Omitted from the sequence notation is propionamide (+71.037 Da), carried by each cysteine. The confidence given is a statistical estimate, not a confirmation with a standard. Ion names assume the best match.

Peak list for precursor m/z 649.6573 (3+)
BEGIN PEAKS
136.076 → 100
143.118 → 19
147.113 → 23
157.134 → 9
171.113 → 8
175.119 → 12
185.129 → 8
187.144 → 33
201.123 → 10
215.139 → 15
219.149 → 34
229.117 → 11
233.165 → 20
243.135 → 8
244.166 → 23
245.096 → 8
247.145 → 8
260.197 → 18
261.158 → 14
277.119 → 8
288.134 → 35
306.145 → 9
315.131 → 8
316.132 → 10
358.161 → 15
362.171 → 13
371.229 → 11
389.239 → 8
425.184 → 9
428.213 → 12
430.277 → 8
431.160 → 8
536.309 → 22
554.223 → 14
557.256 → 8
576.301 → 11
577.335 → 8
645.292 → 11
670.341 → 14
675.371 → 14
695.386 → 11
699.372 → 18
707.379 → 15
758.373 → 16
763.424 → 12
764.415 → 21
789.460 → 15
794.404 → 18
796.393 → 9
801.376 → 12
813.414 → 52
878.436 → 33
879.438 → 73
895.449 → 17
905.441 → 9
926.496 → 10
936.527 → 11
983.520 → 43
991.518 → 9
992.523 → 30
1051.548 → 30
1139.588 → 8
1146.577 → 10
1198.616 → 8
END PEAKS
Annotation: 136.08 imm(Y), 147.11 y1, 157.13 a2, 185.13 b2, 260.20 y2, 315.13 int AQD, 358.16 int DLE, 371.23 y3-H2O, 389.24 y3, 425.18 int NYF, 428.21 b4, 536.31 y4, 554.22 int NYFE, 670.34 b6, 699.37 y5, 796.39 y6-NH3, 801.38 b7, 813.41 y6, 926.50 y7, 983.52 y8, 1146.58 y9
Proposed sequence: IAQDLEMYGINYFEIK - fairly high, 90%
PTMs: none | Share of listed intensity explained: 38% | Measured neutral mass: 1945.950 Da | Order not shown by the fragments: I1-A2, Q3-D4, L5-E6

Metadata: Organism of origin: Bos taurus. The sample: strain: German Holstein; material: kidney cortex and medulla; medium: total mixed ration, 15% crude protein. Enzyme used for proteolysis: trypsin. Run on Q Exactive HF.